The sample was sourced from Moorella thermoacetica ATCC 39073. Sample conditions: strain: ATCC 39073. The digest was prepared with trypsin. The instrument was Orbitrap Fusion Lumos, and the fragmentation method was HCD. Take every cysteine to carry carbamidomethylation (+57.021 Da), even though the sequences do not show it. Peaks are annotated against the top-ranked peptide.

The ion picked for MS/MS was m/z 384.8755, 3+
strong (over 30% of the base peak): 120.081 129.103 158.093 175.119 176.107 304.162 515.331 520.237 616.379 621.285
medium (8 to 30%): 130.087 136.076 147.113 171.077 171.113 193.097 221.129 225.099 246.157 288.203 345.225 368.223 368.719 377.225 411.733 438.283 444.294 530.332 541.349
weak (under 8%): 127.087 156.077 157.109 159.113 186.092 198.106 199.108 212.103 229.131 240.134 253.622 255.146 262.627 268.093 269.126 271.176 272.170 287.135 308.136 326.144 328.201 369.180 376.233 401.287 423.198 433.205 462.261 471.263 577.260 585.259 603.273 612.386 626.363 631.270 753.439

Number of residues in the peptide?
It has 12 residues.

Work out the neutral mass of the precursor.
M = (m/z − 1.00728) × 3 = 1151.605 Da.

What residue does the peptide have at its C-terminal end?
The residue is arginine (R).

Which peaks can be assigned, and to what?
m/z 175.119: y1
m/z 246.157: y2
m/z 345.225: y3
m/z 444.294: y4
m/z 515.331: y5
m/z 616.379: y6
m/z 753.439: y7
m/z 377.225: y7++
m/z 471.263: y9++
m/z 212.103: b3
m/z 269.126: b6++
m/z 157.109: y1-H2O
m/z 158.093: y1-NH3
m/z 229.131: y2-NH3
m/z 328.201: y3-NH3
m/z 411.733: y8-H2O++
m/z 462.261: y9-H2O++
m/z 308.136: internal TSH-H2O
m/z 326.144: internal TSH
m/z 423.198: internal PTSH

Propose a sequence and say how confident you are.
1) GGPTSHTAVVAR [firm]

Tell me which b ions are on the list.
b3 and b6.

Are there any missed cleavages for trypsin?
Zero.